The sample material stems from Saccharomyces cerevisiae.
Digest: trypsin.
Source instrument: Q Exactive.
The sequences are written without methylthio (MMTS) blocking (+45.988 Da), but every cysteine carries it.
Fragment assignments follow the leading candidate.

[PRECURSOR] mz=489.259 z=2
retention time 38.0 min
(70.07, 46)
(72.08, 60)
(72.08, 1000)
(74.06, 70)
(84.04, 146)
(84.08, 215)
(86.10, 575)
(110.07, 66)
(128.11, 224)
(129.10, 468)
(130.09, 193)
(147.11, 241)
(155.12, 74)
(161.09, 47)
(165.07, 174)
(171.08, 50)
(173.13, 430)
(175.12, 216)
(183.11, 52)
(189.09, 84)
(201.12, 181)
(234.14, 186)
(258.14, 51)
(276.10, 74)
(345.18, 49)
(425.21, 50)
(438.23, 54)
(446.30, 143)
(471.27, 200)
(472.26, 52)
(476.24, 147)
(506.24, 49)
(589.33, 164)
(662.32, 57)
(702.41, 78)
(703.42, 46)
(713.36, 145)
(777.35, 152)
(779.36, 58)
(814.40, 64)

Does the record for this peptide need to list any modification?
Yes. Modification list: oxidation on M1.

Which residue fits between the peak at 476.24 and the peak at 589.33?
The gap is 113.09, which matches leucine or isoleucine (L/I), residue mass 113.08.

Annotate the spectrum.
imm(L/I) (86.10), y1-H2O (129.10), y1 (147.11), imm(K-NH3) (84.08), y1-NH3 (130.09), y6 (589.33), y5 (476.24), imm(Q-NH3) (84.04), y7 (702.41), b2 (276.10), y2-NH3 (258.14)

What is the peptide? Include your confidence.
M(+15.99)QLLSGGQK
Estimated confidence: 99%

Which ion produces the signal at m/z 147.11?
m/z 147.11 = y1; the last residue (K), charge 1+.

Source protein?
Protein GCN20 (GCN20, P43535), residues 648 to 656.